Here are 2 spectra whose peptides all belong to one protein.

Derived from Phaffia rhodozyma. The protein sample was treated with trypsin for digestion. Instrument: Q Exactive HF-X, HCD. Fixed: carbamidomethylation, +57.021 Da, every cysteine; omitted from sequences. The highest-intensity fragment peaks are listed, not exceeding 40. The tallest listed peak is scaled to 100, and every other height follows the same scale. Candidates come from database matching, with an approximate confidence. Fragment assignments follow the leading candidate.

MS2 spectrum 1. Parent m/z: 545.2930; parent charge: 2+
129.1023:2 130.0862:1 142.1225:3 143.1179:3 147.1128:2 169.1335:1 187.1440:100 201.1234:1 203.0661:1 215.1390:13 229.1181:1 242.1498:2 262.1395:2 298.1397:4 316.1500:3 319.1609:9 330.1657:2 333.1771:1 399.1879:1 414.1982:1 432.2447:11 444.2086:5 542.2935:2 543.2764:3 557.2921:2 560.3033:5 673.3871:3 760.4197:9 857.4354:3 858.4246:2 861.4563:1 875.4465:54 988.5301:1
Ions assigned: {"y1 +K": 147.1128, "y2 +D": 262.1395, "y3 +G": 319.1609, "y4 +L": 432.2447, "y5 +Q": 560.3033, "y6 +L": 673.3871, "y7 +S": 760.4197, "y8 +D": 875.4465, "y9 +I": 988.5301, "b2 +TI": 215.1390, "b3 +D": 330.1657, "y1-H2O": 129.1023, "y1-NH3": 130.0862, "y5-H2O": 542.2935, "y5-NH3": 543.2764, "y8-H2O": 857.4354, "y8-NH3": 858.4246, "b4-H2O": 399.1879, "a2": 187.1440, "internal SL": 201.1234, "internal DS": 203.0661, "internal ID": 229.1181, "internal LQ": 242.1498, "internal IDS-H2O": 298.1397, "internal IDS": 316.1500, "internal QLGD": 414.1982, "internal DSLQ": 444.2086}
Peptide call: TIDSLQLGDK
Confidence: 0.99

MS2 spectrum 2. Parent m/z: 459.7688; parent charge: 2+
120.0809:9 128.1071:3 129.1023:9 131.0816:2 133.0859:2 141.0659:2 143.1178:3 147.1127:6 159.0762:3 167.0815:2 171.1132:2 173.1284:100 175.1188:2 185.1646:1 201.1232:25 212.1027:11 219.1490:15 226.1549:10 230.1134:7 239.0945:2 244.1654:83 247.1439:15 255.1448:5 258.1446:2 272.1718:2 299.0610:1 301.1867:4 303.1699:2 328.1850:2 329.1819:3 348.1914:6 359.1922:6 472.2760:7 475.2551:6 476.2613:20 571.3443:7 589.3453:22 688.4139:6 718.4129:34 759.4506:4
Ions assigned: {"y1 +K": 147.1127, "y2 +P": 244.1654, "y3 +D": 359.1922, "y4 +I": 472.2760, "y5 +V": 571.3443, "y6 +F": 718.4129, "b2 +TV": 201.1232, "b3 +F": 348.1914, "y1-H2O": 129.1023, "y2-H2O": 226.1549, "a2": 173.1284, "internal VF-CO": 219.1490, "internal VF": 247.1439, "internal VID": 328.1850, "internal FVID": 475.2551, "Imm-F": 120.0809}
Peptide call: TVFVIDPK
Confidence: 0.99

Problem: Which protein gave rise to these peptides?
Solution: Cysteine peroxiredoxin (A0A0F7SJU4).

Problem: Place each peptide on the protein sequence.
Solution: TVFVIDPK (131-138), TIDSLQLGDK (161-170).

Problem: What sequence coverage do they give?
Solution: The protein has 221 residues and they cover 18 of them (8%).